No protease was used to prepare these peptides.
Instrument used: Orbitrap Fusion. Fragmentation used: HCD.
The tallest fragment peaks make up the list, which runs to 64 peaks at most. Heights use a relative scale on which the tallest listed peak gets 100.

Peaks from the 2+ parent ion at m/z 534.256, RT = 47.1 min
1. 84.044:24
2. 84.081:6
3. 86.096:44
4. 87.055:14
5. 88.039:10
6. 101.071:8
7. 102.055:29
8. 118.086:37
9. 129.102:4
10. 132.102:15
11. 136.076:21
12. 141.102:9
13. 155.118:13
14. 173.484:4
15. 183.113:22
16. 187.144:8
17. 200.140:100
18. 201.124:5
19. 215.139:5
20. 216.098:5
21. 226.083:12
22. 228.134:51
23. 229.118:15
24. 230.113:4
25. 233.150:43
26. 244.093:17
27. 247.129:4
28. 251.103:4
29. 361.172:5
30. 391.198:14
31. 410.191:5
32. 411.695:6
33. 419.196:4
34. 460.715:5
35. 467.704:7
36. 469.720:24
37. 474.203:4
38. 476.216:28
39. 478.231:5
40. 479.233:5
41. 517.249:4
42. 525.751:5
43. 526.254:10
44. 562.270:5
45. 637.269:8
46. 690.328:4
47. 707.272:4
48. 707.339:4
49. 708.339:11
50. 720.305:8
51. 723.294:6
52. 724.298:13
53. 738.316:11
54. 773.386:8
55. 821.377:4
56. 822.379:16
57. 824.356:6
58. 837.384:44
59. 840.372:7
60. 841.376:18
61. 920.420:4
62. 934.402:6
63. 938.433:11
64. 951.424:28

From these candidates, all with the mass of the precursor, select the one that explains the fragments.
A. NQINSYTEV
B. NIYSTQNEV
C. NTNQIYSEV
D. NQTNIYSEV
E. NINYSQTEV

B, sequence NIYSTQNEV.

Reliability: confident
Peak annotations: a2 (200.140), b2 (228.134), imm L/I (86.096), y1 (118.086), imm E (102.055), imm E-H2O (84.044), imm Y (136.076), y2-H2O (229.118), a1 (87.055), b3 (391.198), imm Q (101.071), y7 (840.372), b4 (478.231), y3 (361.172), b6 (707.339), b7 (821.377), y2 (247.129)